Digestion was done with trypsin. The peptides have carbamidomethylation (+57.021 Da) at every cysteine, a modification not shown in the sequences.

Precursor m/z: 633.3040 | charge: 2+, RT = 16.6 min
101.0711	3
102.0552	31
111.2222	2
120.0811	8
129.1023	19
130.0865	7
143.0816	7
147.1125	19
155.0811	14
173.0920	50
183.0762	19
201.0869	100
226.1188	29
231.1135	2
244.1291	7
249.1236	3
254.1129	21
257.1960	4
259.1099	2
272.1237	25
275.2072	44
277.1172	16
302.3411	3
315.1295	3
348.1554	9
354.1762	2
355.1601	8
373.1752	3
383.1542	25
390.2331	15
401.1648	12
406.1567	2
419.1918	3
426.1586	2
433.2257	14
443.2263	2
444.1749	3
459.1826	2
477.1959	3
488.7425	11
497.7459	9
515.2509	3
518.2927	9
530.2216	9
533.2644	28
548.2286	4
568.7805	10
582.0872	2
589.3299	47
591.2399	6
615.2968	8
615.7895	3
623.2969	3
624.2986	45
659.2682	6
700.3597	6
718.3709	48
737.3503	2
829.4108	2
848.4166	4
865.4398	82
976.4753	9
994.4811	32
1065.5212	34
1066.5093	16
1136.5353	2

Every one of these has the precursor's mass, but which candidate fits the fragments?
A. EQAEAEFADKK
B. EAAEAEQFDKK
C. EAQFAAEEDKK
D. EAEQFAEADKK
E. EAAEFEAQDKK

Answer: E (EAAEFEAQDKK).

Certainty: 99%
Ion assignments:
immonium Q: 101.0711
a(1): 102.0552
immonium F: 120.0811
y(1)-H2O: 129.1023
y(1)-NH3: 130.0865
internal AA: 143.0816
y(1): 147.1125
a(2): 173.0920
b(2)-H2O: 183.0762
b(2): 201.0869
a(3): 244.1291
internal EF-CO: 249.1236
b(3)-H2O: 254.1129
y(2)-H2O: 257.1960
b(3): 272.1237
y(2): 275.2072
internal EF: 277.1172
internal AQD: 315.1295
internal AEF: 348.1554
b(4)-H2O: 383.1542
y(3): 390.2331
b(4): 401.1648
internal AAEF: 419.1918
y(7)²⁺: 433.2257
internal AQDK: 443.2263
internal EAQD: 444.1749
internal AEFE: 477.1959
y(8)-H2O²⁺: 488.7425
y(8)²⁺: 497.7459
y(4): 518.2927
b(5)-H2O: 530.2216
y(9)²⁺: 533.2644
b(5): 548.2286
y(10)²⁺: 568.7805
y(5): 589.3299
prec-H2O²⁺: 624.2986
b(6)-H2O: 659.2682
y(6)-H2O: 700.3597
y(6): 718.3709
y(7)-NH3: 848.4166
y(7): 865.4398
y(8)-H2O: 976.4753
y(8): 994.4811
y(9): 1065.5212